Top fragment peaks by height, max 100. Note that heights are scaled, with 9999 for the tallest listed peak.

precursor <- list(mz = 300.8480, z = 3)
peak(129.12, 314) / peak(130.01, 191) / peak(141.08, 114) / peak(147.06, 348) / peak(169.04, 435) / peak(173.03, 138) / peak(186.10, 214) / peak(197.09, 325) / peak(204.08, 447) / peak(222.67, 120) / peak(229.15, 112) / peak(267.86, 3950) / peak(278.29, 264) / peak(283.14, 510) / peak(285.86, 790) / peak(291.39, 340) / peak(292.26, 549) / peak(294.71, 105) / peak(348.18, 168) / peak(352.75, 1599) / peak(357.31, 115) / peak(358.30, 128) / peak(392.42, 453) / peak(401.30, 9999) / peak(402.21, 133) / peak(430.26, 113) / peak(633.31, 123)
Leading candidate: VPAFK(+57.02)PGK
Assignment confidence: medium
Assigned peaks:
y1-H2O+: 129.12
y1+: 147.06
a2+: 169.04
y2-H2O+: 186.10
b2+: 197.09
y2+: 204.08
y7+++: 267.86
y3-H2O+: 283.14
y6++: 352.75
y7++: 401.30
y5+: 633.31

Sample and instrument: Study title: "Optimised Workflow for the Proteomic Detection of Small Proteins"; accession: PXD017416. The material is from Bacillus subtilis subsp. subtilis str. 168. Experimental condition: strain: 168 trp+; material: cells (intracellular proteins); extract: Lys-C digest; method: LTQ Orbitrap Elite, CID. How were the ions fragmented? By CID. Low-resolution MS/MS; allow 0.5 m/z on fragment masses.